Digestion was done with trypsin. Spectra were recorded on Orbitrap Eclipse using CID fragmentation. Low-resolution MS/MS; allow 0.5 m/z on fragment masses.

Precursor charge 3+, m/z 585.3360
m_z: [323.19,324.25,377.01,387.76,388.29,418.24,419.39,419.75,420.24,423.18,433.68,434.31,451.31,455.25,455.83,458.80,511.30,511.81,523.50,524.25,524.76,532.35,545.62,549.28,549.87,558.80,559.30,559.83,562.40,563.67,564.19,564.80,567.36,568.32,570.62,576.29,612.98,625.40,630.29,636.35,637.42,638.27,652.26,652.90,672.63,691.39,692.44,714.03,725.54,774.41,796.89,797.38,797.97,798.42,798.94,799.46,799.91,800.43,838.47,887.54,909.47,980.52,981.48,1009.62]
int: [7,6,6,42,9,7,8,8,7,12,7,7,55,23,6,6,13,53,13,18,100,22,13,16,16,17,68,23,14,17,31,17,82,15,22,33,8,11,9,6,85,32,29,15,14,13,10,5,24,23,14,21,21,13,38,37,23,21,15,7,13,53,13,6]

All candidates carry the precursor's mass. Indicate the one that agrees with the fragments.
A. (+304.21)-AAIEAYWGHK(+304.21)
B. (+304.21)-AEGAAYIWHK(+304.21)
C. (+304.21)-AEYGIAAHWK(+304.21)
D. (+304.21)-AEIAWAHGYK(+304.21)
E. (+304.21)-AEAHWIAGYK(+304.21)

Result: C, (+304.21)-AEYGIAAHWK(+304.21). The matched b and y ions number 3 for A, 8 for B, 13 for C, 5 for D and 5 for E.

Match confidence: 99%
Peaks accounted for: 387.76 y3^2, 419.75 b5^2, 434.31 y1-NH3, 451.31 y1, 455.25 b6^2, 458.80 y5^2, 559.30 b8^2, 625.40 y8^2, 637.42 y2, 638.27 y2 13C, 652.26 b9^2, 774.41 y3, 838.47 b5, 909.47 b6, 980.52 b7, 981.48 b7 13C